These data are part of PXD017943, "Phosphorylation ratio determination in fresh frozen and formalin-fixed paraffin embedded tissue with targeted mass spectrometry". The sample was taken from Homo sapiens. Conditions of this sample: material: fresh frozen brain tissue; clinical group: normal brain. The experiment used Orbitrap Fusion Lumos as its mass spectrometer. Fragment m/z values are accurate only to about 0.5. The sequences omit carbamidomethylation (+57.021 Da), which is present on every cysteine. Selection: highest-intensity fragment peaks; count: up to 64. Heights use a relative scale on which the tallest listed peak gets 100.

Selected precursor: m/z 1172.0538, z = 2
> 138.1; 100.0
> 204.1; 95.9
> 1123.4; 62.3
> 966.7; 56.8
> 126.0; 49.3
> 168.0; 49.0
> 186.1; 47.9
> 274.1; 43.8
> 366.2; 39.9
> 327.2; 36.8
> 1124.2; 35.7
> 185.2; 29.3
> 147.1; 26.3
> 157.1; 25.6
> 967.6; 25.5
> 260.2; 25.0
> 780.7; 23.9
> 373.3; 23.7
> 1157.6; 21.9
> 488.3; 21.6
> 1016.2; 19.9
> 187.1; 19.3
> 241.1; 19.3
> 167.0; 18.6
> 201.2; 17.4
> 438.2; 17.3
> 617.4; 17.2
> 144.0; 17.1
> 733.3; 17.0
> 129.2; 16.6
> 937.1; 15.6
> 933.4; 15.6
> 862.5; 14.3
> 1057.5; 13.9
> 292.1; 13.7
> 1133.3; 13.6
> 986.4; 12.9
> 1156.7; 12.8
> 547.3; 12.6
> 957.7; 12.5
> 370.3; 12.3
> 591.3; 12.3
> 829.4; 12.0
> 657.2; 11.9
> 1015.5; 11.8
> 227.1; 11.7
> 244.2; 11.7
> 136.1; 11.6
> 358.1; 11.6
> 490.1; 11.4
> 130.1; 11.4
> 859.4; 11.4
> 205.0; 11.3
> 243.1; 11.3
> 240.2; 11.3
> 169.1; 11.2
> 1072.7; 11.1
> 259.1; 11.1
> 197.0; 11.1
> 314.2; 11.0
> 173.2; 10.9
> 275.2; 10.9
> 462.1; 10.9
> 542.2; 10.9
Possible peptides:
* AIEPNDYTGKVS[Phospho]EEIEDIIK (prob. 95%)
PTMs: phosphorylation on S12
Theoretical neutral mass: 2342.0931 Da
Mass error: -0.0 ppm
Explained intensity: 29%
Protein: Gamma-glutamylcyclotransferase (GGCT, O75223)
Precursor neutral mass: 2342.093 Da
Order not fixed by the main ion series: A1-I2, P4-E13, E14-I15
Marked peaks: [(1123.4, "prec-H3PO4(2+)"), (966.7, "y(17)-H3PO4(2+) or y(16)(2+)"), (185.2, "b(2)"), (147.1, "y(1)"), (157.1, "a(2)"), (260.2, "y(2)"), (373.3, "y(3)"), (488.3, "y(4)"), (617.4, "y(5)"), (129.2, "y(1)-H2O"), (937.1, "b(17)-H3PO4(2+)"), (933.4, "a(9)"), (1057.5, "y(9)-H3PO4"), (1156.7, "y(10)-H3PO4"), (1015.5, "y(17)(2+)"), (136.1, "immonium Y"), (859.4, "y(7)"), (314.2, "b(3)")]